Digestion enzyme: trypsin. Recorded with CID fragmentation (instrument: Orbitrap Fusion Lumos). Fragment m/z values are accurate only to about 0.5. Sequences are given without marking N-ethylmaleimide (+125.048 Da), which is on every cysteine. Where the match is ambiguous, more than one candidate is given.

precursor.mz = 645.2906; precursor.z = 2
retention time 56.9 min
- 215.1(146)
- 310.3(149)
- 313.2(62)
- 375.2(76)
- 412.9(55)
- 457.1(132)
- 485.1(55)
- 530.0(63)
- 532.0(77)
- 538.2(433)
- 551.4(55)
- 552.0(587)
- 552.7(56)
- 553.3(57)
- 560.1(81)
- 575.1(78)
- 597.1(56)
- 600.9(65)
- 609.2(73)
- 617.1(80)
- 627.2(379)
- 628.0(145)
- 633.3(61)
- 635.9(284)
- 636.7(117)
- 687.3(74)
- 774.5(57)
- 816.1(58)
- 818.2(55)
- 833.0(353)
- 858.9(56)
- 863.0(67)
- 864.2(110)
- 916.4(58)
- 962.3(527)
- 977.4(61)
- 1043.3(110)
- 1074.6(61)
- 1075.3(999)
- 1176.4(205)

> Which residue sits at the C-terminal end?
Lysine, K.

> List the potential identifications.
ITLECTECK (almost certain)

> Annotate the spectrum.
215.1 b2, 310.3 b3-H2O, 375.2 y2, 457.1 b4, 538.2 y7++, 635.9 precursor-H2O++, 962.3 y6, 1075.3 y7, 1176.4 y8

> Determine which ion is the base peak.
That's y7 at m/z 1075.3, in other words the last 7 residues (LECTECK), charge 1+.

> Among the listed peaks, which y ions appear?
y2, y6, y7 and y8.